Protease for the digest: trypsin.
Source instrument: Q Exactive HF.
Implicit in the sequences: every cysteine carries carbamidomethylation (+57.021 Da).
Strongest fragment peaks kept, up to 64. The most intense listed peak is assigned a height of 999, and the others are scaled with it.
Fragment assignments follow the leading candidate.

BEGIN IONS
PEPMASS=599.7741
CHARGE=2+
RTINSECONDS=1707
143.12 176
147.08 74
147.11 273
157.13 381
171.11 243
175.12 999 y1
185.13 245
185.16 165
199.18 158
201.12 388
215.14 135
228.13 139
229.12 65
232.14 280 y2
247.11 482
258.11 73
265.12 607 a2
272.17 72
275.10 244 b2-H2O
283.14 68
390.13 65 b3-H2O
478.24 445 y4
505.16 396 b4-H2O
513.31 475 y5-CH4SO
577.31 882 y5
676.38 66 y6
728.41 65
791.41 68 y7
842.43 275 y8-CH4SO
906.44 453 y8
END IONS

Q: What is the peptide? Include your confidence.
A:
1. EYDDVVM[Oxidation]VGR - confident

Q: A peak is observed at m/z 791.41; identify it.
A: The m/z 791.41 peak is y7, meaning the last 7 residues (DVVMVGR), charge 1+.

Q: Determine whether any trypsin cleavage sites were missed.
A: None were missed.

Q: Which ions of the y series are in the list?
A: y1, y2, y4, y5, y6, y7 and y8.